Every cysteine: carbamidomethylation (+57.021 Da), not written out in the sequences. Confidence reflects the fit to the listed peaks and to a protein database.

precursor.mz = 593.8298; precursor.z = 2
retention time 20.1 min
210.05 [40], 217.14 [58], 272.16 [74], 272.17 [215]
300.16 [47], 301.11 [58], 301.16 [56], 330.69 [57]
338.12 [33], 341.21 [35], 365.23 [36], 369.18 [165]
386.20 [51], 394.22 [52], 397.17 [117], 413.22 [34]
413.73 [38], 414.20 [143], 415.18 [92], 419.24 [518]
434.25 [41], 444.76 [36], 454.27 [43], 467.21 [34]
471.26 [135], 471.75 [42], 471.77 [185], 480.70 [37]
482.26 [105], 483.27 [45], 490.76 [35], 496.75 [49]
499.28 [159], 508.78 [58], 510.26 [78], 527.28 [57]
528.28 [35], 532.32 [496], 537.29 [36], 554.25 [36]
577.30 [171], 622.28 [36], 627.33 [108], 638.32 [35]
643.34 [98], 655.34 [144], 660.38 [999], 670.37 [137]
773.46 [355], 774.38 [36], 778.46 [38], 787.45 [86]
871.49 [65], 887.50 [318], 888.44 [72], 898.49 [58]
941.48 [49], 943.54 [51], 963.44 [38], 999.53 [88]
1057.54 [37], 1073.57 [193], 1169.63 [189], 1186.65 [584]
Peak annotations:
272.16	a3
272.17	y2
300.16	b3
301.11	internal GEN
330.69	y5(2+)
397.17	b4-17
414.20	b4
419.24	y3
499.28	a5
508.78	y8(2+)
510.26	b5-17
527.28	b5
528.28	y9-18(2+)
532.32	y4
537.29	y9(2+)
638.32	b6-17
655.34	b6
660.38	y5
773.46	y6
887.50	y7
999.53	y8-17
1073.57	y9
1186.65	parent
ID: IGENIQLFPR (99%)
Modifications: none; Calculated monoisotopic mass: 1185.6506 Da; Precursor error: -4.7 ppm; Matched intensity: 64%; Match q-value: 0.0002; Source protein: Single-stranded DNA-binding protein (Amuc_1863, B2UN66); Position in protein: 101-110; Organism: Akkermansia muciniphila; Observed mass: 1185.645 Da; Specificity: one end was not made by the enzyme; Order not shown by the fragments: P9-R10

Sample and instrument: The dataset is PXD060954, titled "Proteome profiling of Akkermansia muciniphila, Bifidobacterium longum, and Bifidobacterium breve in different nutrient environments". Taxon: Akkermansia muciniphila ATCC BAA-835. Sample details: strain: ATCC BAA-835; treatment: monoculture; medium: BHI base medium; material: cell pellet; time: 24 h. The digestion used trypsin. Mass spectrometer used: timsTOF Pro.